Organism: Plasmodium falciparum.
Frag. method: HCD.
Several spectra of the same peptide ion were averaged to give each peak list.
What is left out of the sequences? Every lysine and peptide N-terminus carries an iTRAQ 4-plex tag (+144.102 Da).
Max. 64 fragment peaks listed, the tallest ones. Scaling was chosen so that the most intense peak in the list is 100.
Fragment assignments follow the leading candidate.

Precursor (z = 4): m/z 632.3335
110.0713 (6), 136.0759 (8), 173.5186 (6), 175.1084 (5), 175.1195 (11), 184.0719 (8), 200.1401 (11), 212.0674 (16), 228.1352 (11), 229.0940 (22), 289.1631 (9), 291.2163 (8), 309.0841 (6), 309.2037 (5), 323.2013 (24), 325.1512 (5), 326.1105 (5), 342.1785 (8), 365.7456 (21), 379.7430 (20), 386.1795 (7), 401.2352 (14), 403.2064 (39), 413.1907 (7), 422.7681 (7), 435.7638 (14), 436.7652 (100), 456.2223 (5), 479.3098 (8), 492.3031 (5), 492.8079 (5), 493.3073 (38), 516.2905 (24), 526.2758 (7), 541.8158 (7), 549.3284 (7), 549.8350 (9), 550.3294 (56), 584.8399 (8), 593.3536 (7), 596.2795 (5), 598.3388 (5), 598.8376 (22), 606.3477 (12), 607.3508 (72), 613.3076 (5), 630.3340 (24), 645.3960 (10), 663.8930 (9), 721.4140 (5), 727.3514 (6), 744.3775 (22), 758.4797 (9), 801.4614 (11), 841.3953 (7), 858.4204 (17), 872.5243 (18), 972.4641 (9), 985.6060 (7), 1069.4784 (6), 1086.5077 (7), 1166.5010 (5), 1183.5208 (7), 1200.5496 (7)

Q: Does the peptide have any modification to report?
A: Negative.

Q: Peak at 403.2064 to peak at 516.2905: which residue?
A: The gap is 113.0841, which matches leucine or isoleucine (L/I), residue mass 113.0841.

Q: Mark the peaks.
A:
175.1195 y1 +R
289.1631 y2 +N
403.2064 y3 +N
516.2905 y4 +I
630.3340 y5 +N
744.3775 y6 +N
858.4204 y7 +N
972.4641 y8 +N
1086.5077 y9 +N
1200.5496 y10 +N
645.3960 b3 +KNN
323.2013 b3^2
758.4797 b4 +I
379.7430 b4^2
872.5243 b5 +N
436.7652 b5^2
985.6060 b6 +I
493.3073 b6^2
550.3294 b7^2 +N
607.3508 b8^2 +N
663.8930 b9^2 +I
386.1795 y3-NH3
613.3076 y5-NH3
727.3514 y6-NH3
841.3953 y7-NH3
1069.4784 y9-NH3
1183.5208 y10-NH3
541.8158 b7-NH3^2
598.8376 b8-NH3^2
200.1401 int NI-CO
228.1352 int NI
229.0940 int NN
342.1785 int NNI
456.2223 int NNIN

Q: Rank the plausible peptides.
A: KNNININNINNNNNNINNR [99%]